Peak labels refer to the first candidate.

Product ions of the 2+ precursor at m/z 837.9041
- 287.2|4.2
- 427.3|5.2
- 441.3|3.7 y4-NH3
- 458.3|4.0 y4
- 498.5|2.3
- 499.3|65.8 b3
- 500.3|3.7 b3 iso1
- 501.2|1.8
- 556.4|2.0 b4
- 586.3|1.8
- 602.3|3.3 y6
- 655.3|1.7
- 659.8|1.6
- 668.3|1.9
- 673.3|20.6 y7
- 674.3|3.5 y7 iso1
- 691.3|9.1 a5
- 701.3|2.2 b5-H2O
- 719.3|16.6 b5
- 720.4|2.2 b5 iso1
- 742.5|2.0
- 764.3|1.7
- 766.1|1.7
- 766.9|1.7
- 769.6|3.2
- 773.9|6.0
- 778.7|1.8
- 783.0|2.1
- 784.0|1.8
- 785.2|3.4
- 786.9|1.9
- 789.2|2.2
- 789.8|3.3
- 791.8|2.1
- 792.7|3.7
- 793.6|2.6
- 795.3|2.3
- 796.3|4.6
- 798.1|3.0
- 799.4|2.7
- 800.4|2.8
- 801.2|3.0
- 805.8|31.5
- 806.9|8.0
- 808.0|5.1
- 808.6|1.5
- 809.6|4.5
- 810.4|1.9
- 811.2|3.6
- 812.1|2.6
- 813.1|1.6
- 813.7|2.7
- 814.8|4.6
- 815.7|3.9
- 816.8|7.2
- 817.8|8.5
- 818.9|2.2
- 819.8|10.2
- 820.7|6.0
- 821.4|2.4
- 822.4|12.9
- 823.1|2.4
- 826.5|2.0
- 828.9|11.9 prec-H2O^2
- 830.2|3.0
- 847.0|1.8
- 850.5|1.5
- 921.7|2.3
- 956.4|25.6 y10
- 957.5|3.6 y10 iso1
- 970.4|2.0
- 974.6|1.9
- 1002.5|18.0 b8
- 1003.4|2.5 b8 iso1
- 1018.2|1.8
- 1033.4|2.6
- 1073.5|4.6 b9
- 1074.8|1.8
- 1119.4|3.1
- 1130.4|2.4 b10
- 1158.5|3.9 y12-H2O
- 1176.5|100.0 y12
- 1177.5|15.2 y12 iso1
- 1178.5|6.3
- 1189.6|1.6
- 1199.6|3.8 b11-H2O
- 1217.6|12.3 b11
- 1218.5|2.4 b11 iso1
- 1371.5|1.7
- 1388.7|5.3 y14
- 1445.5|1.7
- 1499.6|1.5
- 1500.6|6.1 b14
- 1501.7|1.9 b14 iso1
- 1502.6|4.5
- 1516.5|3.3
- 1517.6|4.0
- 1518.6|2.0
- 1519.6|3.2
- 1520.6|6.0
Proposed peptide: [TMT6plex]-GPDGYPGEAGSPGER (0.99)
Modifications: a TMT 6/10/11-plex tag on the N-terminus
Formula: C68[13C]4H108N19[15N]O26
Monoisotopic mass: 1673.7848 Da
Precursor error: +5.3 ppm
Share of listed intensity explained: 58%
Bond coverage: 9 of 14
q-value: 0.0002
Source protein: Collagen alpha-2(VI) chain (Col6a2, Q02788)
Residues whose order the peaks leave open: P2-D3, P6-E8, P12-E14

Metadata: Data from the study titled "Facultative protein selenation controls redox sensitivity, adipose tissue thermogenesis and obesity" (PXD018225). The sample was sourced from Mus musculus. Proteins were proteolysed with trypsin. Setup: LTQ Orbitrap Velos, CID. Fragment masses are of low resolution, good to about 0.5 m/z.